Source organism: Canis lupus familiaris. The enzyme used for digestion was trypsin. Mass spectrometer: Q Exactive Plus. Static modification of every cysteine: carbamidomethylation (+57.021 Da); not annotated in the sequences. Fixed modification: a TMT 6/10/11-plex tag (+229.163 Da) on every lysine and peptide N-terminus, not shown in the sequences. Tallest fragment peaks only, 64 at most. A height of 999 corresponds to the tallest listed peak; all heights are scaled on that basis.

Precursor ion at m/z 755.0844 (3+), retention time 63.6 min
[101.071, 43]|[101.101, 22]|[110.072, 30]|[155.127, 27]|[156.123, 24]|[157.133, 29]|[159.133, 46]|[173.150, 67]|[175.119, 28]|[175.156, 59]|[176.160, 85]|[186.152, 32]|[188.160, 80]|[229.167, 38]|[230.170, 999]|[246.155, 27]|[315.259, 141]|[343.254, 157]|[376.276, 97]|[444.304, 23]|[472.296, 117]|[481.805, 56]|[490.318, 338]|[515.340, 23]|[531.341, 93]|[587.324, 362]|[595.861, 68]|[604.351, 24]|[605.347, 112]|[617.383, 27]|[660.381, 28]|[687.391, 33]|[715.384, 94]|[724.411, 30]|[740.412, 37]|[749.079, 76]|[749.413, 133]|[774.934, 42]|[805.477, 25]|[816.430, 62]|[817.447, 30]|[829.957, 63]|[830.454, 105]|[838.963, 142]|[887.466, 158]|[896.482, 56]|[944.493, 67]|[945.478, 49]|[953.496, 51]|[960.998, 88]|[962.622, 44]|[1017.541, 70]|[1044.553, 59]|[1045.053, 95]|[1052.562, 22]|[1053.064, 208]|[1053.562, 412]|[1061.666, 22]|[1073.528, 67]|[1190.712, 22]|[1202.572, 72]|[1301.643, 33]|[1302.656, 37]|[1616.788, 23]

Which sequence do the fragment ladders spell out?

Precursor (3+) at m/z 755.0844: neutral mass 2262.231 Da.

y ladder from the C-terminus, baseline water + proton = 19.018:
y1 376.276: +357.258 = K(+229.16)
y2 490.318: +114.042 = N
y3 605.347: +115.029 = D
y5 1061.666: +456.319 = a gap that may be K(+229.16) + V (this step gives no order)
y6 1190.712: +129.046 = E
End of the y ladder to MH+: 1072.53 = residues left unassigned

Reading the b ions from the N-terminus, with a proton (1.007) as the start:
b1 343.254: +342.247 = L/I with the terminal +229.16
b2 472.296: +129.042 = E
b3 587.324: +115.028 = D
b4 715.384: +128.060 = Q
b5 816.430: +101.046 = T
b6 944.493: +128.063 = Q
b7 1073.528: +129.035 = E
b8 1202.572: +129.044 = E
b9 1301.643: +99.071 = V

Joining the ladders at b 1301.643 and y 605.347: 357.26 = K(+229.16)

Match: IEDQTQEEVKDNK, calculated mass 2262.231 Da. The ladders do not distinguish L from I.

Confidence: almost certain
Peak identities: 376.276 [y1+] | 490.318 [y2+] | 605.347 [y3+] | 481.805 [y4++] | 1061.666 [y5+] | 531.341 [y5++] | 1190.712 [y6+] | 595.861 [y6++] | 660.381 [y7++] | 724.411 [y8++] | 774.934 [y9++] | 838.963 [y10++] | 896.482 [y11++] | 960.998 [y12++] | 343.254 [b1+] | 472.296 [b2+] | 587.324 [b3+] | 715.384 [b4+] | 816.430 [b5+] | 944.493 [b6+] | 1073.528 [b7+] | 1202.572 [b8+] | 1301.643 [b9+] | 829.957 [b10++] | 887.466 [b11++] | 830.454 [y10-NH3++] | 315.259 [a1+] | 444.304 [a2+] | 687.391 [a4+] | 749.079 [prec-H2O+++] | 749.413 [prec-NH3+++] | 101.071 [imm. Q] | 230.170 [tag ion] | 1302.656 [b9+ M+1]